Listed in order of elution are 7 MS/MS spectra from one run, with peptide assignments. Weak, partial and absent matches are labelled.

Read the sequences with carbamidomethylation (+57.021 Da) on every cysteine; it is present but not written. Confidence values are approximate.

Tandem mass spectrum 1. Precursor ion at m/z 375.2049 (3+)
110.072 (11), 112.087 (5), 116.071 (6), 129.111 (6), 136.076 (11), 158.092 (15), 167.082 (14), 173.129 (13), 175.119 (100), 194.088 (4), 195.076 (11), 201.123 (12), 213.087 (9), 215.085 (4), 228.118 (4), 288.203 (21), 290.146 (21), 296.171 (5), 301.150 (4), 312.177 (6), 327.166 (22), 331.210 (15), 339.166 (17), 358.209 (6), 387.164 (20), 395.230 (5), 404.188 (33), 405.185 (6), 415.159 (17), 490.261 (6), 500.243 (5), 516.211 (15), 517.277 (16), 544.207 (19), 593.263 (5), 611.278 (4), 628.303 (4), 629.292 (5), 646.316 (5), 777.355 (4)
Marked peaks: 175.119 -> y(1), 288.203 -> y(2), 517.277 -> y(5), 158.092 -> y(1)-NH3, 500.243 -> y(5)-NH3, 112.087 -> immonium R-NH3
Match: RPGQAPGGDLR [0.30]; NQQLTNHIR [0.10]; other [0.60]

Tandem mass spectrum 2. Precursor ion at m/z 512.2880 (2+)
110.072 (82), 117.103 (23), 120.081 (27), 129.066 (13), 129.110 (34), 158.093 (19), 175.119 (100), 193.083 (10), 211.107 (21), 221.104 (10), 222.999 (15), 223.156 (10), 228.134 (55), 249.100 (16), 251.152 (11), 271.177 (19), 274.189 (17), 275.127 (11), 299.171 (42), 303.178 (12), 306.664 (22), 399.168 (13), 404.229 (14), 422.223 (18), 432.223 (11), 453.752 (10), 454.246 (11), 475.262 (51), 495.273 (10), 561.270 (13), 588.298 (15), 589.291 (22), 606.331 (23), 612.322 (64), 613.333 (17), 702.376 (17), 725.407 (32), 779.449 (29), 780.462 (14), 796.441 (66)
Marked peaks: 175.119 -> y(1), 303.178 -> y(3), 404.229 -> y(4), 475.262 -> y(5), 612.322 -> y(6), 306.664 -> y(6)²⁺, 725.407 -> y(7), 796.441 -> y(8), 228.134 -> b(2), 299.171 -> b(3), 158.093 -> y(1)-NH3, 453.752 -> y(9)-H2O²⁺, 454.246 -> y(9)-NH3²⁺, 211.107 -> b(2)-NH3, 271.177 -> a(3), 129.066 -> internal GA, 223.156 -> internal LH-CO, 251.152 -> internal LH, 110.072 -> immonium H
Match: VQALHATGAR [0.99]
Mass error: -0.7 ppm
Protein match: L-xylulose reductase (DCXR, Q7Z4W1)
Residues: 24-33
Taxon: Homo sapiens
Cleavage: one end was not made by the enzyme
Order not shown by the fragments: V1-Q2, G8-A9

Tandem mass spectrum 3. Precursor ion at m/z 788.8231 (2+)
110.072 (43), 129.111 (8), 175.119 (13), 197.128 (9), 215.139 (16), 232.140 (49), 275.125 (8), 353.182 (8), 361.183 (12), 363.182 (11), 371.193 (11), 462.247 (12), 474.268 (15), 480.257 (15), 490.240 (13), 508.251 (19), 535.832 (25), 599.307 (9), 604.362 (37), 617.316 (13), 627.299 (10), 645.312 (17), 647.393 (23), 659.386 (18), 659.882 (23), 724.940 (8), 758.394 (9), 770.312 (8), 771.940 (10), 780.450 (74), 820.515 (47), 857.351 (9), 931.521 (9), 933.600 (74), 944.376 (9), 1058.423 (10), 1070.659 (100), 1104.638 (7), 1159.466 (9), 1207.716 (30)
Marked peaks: 175.119 -> y(1), 232.140 -> y(2), 363.182 -> y(3), 770.312 -> y(6), 857.351 -> y(7), 944.376 -> y(8), 1058.423 -> y(9), 1159.466 -> y(10)
Match: IGSCTNSSYEDMGR [0.90]
Mass error: +1.5 ppm
Protein match: Aconitate hydratase, mitochondrial (ACO2, Q99798)
Residues: 382-395
Taxon: Homo sapiens
Cleavage: one end was not made by the enzyme
Order not shown by the fragments: I1-C4, Y9-D11

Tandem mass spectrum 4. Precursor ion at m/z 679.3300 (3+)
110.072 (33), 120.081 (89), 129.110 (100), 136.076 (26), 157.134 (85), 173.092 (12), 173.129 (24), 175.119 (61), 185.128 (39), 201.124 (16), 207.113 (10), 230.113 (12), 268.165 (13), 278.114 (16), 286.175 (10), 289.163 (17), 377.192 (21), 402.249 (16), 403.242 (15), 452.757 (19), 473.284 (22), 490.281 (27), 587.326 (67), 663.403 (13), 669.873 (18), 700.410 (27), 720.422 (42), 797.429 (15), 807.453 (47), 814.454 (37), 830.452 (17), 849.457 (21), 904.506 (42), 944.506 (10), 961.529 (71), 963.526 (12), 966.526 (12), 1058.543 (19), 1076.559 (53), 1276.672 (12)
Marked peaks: 175.119 -> y(1), 289.163 -> y(2), 402.249 -> y(3), 473.284 -> y(4), 587.326 -> y(5), 700.410 -> y(6), 814.454 -> y(7), 961.529 -> y(8), 201.124 -> b(2), 797.429 -> y(7)-NH3, 944.506 -> y(8)-NH3, 173.129 -> a(2), 120.081 -> immonium F
Match: LSGGQSEEEASFNLNAINR [0.99]
Mass error: +3.7 ppm
Protein match: Fructose-bisphosphate aldolase C (ALDOC, P09972)
Residues: 271-289
Taxon: Homo sapiens
Cleavage: one end was not made by the enzyme
Order not shown by the fragments: L1-S2, G3-S11

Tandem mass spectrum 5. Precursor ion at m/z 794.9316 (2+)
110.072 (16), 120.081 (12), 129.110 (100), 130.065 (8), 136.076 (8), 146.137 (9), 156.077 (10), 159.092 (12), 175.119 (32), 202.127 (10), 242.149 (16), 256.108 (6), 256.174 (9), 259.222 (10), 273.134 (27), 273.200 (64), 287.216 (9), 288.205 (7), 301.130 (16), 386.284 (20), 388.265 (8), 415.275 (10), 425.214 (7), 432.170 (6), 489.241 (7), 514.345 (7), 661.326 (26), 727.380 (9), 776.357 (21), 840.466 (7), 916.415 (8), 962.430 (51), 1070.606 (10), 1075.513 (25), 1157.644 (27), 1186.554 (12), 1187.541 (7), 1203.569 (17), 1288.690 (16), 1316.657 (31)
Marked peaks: 175.119 -> y(1), 489.241 -> y(4), 661.326 -> y(6), 776.357 -> y(7), 962.430 -> y(8), 1075.513 -> y(9), 1203.569 -> y(10), 1316.657 -> y(11), 1186.554 -> y(10)-NH3, 159.092 -> immonium W
Match: IRLQIWDTAGQER with an M+3 precursor [0.50]; IRLQLWDTAGQER with an M+3 precursor [0.50]

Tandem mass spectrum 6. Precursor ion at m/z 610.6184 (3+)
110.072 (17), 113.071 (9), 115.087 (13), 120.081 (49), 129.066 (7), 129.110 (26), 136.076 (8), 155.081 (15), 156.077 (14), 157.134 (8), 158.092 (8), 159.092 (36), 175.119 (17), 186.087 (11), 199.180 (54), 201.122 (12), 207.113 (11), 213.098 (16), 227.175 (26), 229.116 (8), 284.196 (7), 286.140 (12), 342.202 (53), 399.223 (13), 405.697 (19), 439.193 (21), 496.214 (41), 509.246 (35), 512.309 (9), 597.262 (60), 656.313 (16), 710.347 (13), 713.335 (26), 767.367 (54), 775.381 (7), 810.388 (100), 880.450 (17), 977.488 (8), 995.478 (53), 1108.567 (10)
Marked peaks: 175.119 -> y(1), 509.246 -> y(5), 656.313 -> y(6), 713.335 -> y(7), 810.388 -> y(8), 405.697 -> y(8)²⁺, 158.092 -> y(1)-NH3, 207.113 -> a(2), 120.081 -> immonium F, 136.076 -> immonium Y, 159.092 -> immonium W
Match: FSWGAEGQR[Deamidated]PGFGYGGR [0.40]; other [0.60]

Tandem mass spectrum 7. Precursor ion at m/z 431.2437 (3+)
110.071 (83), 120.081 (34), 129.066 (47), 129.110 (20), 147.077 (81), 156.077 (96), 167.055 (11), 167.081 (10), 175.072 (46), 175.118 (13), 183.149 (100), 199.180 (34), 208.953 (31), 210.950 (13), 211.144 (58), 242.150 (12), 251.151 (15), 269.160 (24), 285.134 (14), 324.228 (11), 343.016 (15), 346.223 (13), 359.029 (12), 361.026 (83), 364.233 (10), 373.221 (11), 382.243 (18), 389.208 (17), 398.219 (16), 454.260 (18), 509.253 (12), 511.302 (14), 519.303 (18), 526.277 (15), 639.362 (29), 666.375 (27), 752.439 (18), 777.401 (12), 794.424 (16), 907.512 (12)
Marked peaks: 156.077 -> y(1), 269.160 -> y(2), 382.243 -> y(3), 519.303 -> y(4), 666.375 -> y(5), 794.424 -> y(6), 907.512 -> y(7), 454.260 -> y(7)²⁺, 373.221 -> y(9)³⁺, 175.072 -> b(2), 251.151 -> y(2)-H2O, 364.233 -> y(3)-H2O, 777.401 -> y(6)-NH3, 389.208 -> y(6)-NH3²⁺, 147.077 -> a(2), 183.149 -> internal PL-CO, 211.144 -> internal PL, 242.150 -> internal IQ, 285.134 -> internal FH, 324.228 -> internal PLI, 398.219 -> internal FHL, 511.302 -> internal FHLL, 526.277 -> internal IQFH, 110.071 -> immonium H, 120.081 -> immonium F
Match: SSPLIQFHLLH [0.99]
Mass error: +0.6 ppm
Protein match: AP-2 complex subunit alpha-2 (AP2A2, O94973)
Residues: 516-526
Taxon: Homo sapiens
Cleavage: one end was not made by the enzyme
Order not shown by the fragments: P3-L4

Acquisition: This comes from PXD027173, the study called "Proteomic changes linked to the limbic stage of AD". Biological source: Homo sapiens. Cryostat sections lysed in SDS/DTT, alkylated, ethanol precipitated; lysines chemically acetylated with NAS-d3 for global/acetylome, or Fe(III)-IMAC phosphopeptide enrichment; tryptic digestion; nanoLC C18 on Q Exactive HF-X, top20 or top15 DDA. Sample conditions: material: brain tissue, entorhinal cortex; clinical group: Alzheimer's disease (Braak stage III-IV); extract: NAS-d3 chemical acetylation, unenriched peptides (global proteome and acetylome). Protein digestion was performed with trypsin. The data were collected using HCD fragmentation.